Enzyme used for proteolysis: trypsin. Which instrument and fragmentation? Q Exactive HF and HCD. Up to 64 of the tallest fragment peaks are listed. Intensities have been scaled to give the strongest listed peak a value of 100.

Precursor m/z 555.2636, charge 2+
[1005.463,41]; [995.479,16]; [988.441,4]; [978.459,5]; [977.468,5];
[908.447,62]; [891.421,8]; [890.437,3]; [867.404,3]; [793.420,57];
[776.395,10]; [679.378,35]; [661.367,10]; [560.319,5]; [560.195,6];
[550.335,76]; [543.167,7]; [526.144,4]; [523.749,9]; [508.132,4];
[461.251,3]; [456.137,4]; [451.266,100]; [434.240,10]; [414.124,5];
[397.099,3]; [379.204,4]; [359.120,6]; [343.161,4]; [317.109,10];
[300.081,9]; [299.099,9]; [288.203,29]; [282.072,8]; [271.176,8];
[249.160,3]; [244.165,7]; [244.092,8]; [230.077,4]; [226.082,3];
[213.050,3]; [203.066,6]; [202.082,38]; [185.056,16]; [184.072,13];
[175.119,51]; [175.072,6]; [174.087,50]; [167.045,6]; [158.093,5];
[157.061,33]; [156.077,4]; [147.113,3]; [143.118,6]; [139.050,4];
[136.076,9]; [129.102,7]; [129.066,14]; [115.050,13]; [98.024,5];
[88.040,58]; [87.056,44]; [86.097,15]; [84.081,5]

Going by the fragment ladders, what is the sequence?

The precursor ion (m/z 555.2636, charge 2+) has a neutral mass of 1108.513 Da.

Starting from water plus a proton (19.018), the y series reads from the C-terminus:
y1 175.119: +156.101 = R
y2 288.203: +113.084 = L/I
y3 451.266: +163.063 = Y
y4 550.335: +99.069 = V
y5 679.378: +129.043 = E
y6 793.420: +114.042 = N
y7 908.447: +115.027 = D
y8 995.479: +87.032 = S
Interval from the last y ion to the full peptide (MH+): 114.04 = N

Reading the b ions from the N-terminus, with a proton (1.007) as the start:
b2 202.082: +201.075 = tentatively N + S, order unknown
b3 317.109: +115.027 = D
b5 560.195: +243.086 = tentatively D + Q, or E + N, or G + W, order unknown

This spectrum was matched to NSDNEVYLR, which has a computed mass of 1108.515 Da. Note that the steps do not separate L from I.

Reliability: 99%
Peak assignments: 86.097: immonium L/I | 87.056: a1 | 88.040: immonium D | 136.076: immonium Y | 158.093: y1-NH3 | 174.087: a2 | 175.072: SD-CO internal | 175.119: y1 | 184.072: b2-H2O | 185.056: b2-NH3 | 202.082: b2 | 203.066: SD internal | 226.082: NE-H2O internal | 230.077: DN internal | 244.092: NE internal | 271.176: y2-NH3 | 288.203: y2 | 299.099: b3-H2O | 300.081: b3-NH3 | 317.109: b3 | 343.161: NEV internal | 359.120: DNE internal | 414.124: b4-NH3 | 434.240: y3-NH3 | 451.266: y3 | 543.167: b5-NH3 | 550.335: y4 | 560.195: b5 | 661.367: y5-H2O | 679.378: y5 | 776.395: y6-NH3 | 793.420: y6 | 890.437: y7-H2O | 891.421: y7-NH3 | 908.447: y7 | 977.468: y8-H2O | 978.459: y8-NH3 | 995.479: y8